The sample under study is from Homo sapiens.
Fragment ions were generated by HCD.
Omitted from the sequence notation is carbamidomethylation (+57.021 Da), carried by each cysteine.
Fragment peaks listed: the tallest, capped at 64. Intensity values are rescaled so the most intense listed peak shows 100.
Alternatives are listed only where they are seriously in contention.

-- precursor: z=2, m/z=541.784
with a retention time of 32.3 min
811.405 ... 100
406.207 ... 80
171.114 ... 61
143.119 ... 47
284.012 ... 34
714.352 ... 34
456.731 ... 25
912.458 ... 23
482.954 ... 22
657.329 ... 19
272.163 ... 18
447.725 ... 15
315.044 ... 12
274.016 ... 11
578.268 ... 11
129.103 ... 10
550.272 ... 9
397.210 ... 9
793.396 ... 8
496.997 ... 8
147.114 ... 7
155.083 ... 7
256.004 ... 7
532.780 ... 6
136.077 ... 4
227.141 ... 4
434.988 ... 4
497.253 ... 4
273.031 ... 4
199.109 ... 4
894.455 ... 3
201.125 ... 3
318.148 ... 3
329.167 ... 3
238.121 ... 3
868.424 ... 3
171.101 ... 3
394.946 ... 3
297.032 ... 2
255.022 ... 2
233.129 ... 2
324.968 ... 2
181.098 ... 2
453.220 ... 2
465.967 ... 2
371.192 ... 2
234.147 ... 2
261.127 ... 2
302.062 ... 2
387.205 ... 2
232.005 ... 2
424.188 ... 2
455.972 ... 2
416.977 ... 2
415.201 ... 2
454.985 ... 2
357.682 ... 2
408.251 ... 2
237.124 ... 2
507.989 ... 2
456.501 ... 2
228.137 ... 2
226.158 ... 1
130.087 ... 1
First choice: AVTPGPYYSK 0.99
PTMs: none; Formula: C51H75N11O15; Calculated monoisotopic mass: 1081.5444 Da; Explained intensity: 75%; Bonds covered: 7 of 9; Organism: Homo sapiens; Neutral mass: 1081.553 Da
Interpreted peaks:
m/z 811.41: y7
m/z 406.21: y7^2
m/z 171.11: b2
m/z 143.12: a2
m/z 714.35: y6
m/z 456.73: y8^2
m/z 912.46: y8
m/z 657.33: y5
m/z 272.16: b3
m/z 447.73: y8-H2O^2
m/z 578.27: internal-PGPYY
m/z 129.10: y1-H2O
m/z 397.21: y3
m/z 793.40: y7-H2O
m/z 147.11: y1
m/z 155.08: internal-PG
m/z 532.78: precursor-H2O^2
m/z 136.08: imm Y
m/z 199.11: internal-TP
m/z 201.13: internal-VT
m/z 318.15: internal-GPY
m/z 329.17: y5^2
m/z 233.13: internal-PY-CO
m/z 181.10: internal-TP-H2O
m/z 234.15: y2
m/z 261.13: internal-PY
m/z 424.19: internal-PYY
m/z 415.20: internal-PGPY
m/z 357.68: y6^2
m/z 130.09: y1-NH3